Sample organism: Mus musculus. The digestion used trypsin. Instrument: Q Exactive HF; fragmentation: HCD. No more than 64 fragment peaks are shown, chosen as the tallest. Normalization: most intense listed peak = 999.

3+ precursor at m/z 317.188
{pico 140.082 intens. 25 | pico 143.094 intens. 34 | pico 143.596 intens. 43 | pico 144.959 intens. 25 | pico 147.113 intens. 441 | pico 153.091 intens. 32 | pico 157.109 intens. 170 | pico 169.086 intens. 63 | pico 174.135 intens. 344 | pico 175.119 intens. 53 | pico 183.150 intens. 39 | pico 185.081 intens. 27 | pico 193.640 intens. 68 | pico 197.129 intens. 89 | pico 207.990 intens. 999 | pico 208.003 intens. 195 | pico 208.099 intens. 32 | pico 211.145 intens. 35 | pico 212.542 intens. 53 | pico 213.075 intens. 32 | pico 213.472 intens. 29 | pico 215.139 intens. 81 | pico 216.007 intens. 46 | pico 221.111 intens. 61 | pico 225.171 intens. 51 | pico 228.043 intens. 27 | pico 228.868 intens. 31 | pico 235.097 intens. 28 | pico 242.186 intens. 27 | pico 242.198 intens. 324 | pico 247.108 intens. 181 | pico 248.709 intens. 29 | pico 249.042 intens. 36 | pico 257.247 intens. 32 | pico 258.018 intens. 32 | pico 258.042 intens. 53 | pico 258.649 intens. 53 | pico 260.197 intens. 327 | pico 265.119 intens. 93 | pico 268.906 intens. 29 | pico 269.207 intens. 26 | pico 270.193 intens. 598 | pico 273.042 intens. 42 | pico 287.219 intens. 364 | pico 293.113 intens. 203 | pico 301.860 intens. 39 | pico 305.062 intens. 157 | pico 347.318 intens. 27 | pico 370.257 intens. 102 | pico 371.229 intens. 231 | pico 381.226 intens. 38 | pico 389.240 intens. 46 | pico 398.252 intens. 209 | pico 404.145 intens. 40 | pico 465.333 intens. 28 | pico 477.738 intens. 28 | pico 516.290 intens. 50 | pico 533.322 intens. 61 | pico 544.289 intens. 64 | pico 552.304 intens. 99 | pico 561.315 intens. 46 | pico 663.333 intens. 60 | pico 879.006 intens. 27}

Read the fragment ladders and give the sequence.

A neutral mass of 948.542 Da follows from the precursor at m/z 317.188 with charge 3+.

y series, read from the C-terminus, starting from water plus a proton (19.018):
y1 147.113: +128.095 = K
y2 260.197: +113.084 = L/I
y3 389.240: +129.043 = E
y4 552.304: +163.064 = Y
From the last y ion up to MH+: 397.25 = residues left unassigned

b series | from N-terminus | start H+ (1.007):
b2 270.193: +269.186 = a gap that fits L/I + R (order open)
b3 398.252: +128.059 = Q
b4 561.315: +163.063 = Y
The last b ion falls 370.22 short of MH+ minus water, which corresponds to residues left unassigned

Together the steps give (269.186 Da)QYELK, with each open stretch written as its mass. L = Leu or Ile.

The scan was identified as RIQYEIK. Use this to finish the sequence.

269.186: RI, 269.185 by calculation
The whole peptide comes to 948.539 Da, against 948.542 measured.

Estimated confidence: very strong, 99%
Fragment ions: 147.113 [y1], 242.186 [y2-H2O], 242.198 [a2], 260.197 [y2], 270.193 [b2], 370.257 [a3], 371.229 [y3-H2O], 381.226 [b3-NH3], 389.240 [y3], 398.252 [b3], 533.322 [a4], 544.289 [b4-NH3], 552.304 [y4], 561.315 [b4], 663.333 [y5-NH3]